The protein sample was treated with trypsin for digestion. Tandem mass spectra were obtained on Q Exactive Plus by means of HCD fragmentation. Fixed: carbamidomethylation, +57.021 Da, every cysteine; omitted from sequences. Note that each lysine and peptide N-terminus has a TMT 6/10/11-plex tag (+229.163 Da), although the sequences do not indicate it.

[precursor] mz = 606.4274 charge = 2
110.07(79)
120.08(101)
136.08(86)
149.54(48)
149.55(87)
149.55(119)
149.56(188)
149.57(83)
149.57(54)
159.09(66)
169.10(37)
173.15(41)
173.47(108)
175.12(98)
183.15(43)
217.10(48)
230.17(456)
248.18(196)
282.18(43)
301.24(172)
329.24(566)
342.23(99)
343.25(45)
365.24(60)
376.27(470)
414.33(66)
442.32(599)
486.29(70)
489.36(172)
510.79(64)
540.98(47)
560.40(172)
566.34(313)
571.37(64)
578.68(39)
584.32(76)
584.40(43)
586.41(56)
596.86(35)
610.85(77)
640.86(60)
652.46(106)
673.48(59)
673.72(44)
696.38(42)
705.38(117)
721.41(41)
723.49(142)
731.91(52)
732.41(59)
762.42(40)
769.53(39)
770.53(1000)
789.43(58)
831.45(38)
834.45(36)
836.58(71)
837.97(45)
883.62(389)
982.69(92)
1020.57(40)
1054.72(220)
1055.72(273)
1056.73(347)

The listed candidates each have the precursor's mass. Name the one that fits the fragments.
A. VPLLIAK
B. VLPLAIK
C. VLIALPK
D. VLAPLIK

Selected: B, VLPLAIK. b and y ions matched: 8 for A, 11 for B, 7 for C and 8 for D.

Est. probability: 99%
Identified fragments:
230.17 tag ion
282.18 int PLA
301.24 a1
329.24 b1
376.27 y1
414.33 a2
442.32 b2
489.36 y2
560.40 y3
652.46 b4
673.48 y4
723.49 b5
770.53 y5
836.58 b6
883.62 y6